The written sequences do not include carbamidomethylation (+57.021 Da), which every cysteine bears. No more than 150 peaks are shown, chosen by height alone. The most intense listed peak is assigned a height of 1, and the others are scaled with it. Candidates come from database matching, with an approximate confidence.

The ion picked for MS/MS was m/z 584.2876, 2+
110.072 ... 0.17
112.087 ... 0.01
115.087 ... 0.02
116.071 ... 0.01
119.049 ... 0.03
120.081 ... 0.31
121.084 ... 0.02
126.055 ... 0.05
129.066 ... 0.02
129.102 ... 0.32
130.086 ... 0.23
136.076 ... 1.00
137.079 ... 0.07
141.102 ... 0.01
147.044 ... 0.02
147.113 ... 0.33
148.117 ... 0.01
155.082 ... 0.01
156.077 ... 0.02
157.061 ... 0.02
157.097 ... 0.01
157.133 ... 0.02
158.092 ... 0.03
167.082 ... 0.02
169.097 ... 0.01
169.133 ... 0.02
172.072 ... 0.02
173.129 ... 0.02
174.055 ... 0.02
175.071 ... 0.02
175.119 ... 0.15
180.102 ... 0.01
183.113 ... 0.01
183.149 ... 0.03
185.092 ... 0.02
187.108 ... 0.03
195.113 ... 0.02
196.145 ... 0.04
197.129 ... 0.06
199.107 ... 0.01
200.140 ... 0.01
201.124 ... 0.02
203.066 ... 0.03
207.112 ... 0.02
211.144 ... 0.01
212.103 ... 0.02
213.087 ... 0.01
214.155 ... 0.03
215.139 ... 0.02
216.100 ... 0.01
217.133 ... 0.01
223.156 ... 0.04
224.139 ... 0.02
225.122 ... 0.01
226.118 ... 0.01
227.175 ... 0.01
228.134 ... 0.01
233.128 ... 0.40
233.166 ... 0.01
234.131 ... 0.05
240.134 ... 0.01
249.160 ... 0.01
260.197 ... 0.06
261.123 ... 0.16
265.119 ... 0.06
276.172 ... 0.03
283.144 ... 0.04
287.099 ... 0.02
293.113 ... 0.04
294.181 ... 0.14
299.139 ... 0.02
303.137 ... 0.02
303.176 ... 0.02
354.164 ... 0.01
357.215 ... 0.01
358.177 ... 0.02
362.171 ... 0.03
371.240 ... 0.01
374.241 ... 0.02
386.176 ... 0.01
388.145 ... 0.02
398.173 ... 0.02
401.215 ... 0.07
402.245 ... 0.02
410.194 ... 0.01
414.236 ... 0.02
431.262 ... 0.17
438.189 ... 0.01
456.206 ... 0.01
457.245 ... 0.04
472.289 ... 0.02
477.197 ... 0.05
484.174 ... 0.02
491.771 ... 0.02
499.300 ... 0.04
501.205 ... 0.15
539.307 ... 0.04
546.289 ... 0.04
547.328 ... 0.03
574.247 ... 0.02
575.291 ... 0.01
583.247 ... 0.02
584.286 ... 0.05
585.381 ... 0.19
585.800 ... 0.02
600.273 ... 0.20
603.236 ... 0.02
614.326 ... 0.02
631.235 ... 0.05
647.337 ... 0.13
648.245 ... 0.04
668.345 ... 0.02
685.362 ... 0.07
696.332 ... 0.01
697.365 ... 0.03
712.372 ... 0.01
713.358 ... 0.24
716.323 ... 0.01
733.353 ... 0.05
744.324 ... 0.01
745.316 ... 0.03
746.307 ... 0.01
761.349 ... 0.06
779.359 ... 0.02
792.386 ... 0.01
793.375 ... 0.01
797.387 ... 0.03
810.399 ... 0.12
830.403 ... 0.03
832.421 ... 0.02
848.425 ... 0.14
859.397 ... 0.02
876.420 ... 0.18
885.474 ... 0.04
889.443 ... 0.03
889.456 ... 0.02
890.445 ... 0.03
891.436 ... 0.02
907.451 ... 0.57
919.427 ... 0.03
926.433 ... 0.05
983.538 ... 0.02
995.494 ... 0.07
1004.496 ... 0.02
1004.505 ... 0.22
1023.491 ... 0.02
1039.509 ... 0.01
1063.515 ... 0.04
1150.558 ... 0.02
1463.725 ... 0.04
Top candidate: YPPYTDGNLK
Match confidence: high, 99%
PTMs: none
Chemical formula: C54H78N12O17
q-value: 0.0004
Measured neutral mass: 1166.561 Da
Order not fixed by the main ion series: none
Fragment annotation: y1 +K = 147.113; y2 +L = 260.197; y3 +N = 374.241; y4 +G = 431.262; y5 +D = 546.289; y6 +T = 647.337; y7 +Y = 810.399; y8 +P = 907.451; y9 +P = 1004.505; b2 +YP = 261.123; b3 +P = 358.177; y1-H2O = 129.102; y1-NH3 = 130.086; y3-NH3 = 357.215; y4-NH3 = 414.236; y7-H2O = 792.386; y7-NH3 = 793.375; y8-H2O = 889.443; a2 = 233.128; precursor²⁺ = 584.286; int. GN = 172.072; int. PP = 195.113; int. NL-CO = 200.140; int. NL = 228.134; int. YT = 265.119; int. DGN = 287.099; int. PYT = 362.171; int. TDGN = 388.145; int. PYTD = 477.197; int. PPYTD = 574.247; imm. Y = 136.076; imm. Y M+1 = 137.079; y1 M+1 = 148.117; a2 M+1 = 234.131; y8-H2O M+1 = 890.445

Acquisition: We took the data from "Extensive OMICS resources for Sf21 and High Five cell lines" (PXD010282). The study's record names Spodoptera frugiperda and Trichoplusia ni. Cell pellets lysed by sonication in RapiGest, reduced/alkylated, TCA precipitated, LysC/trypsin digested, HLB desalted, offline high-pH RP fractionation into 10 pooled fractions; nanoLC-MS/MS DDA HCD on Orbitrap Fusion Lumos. Recorded for this sample: strain: Sf21; material: cells; extract: tryptic peptides, high pH reversed-phase prefractionated; method: MaxQuant Andromeda peak list, HCD FTMS. Enzymatic digestion was performed using trypsin. Note that fragments of known charge are reported as if singly charged.